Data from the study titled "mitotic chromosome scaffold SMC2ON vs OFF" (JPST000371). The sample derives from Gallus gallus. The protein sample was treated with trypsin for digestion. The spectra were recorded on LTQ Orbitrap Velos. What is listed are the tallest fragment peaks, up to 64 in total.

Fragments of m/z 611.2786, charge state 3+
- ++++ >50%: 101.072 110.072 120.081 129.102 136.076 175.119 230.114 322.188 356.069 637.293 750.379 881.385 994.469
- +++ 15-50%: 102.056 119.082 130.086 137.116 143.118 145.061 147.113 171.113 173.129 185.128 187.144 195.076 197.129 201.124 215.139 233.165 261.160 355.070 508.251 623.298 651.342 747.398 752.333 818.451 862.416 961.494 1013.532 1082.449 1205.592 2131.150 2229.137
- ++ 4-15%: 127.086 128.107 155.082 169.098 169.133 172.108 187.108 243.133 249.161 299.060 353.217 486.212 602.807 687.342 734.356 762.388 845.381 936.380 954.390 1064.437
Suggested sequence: SGDQLHNDSQIEADFR, probability 99%
Theoretical neutral mass: 1830.8133 Da; Precursor mass error: +0.4 ppm; Bond coverage: 8 of 15; Measured neutral mass: 1830.814 Da; Residues the ladder does not order: S1-G2, D3-N7, D8-S9, A13-D14
Assignments:
  175.119 y1
  322.188 y2
  508.251 y4
  637.293 y5
  750.379 y6
  145.061 b2
  752.333 b7
  954.390 b9
  1082.449 b10
  936.380 b9-H2O
  1064.437 b10-H2O
  101.072 immonium Q
  102.056 immonium E
  110.072 immonium H
  120.081 immonium F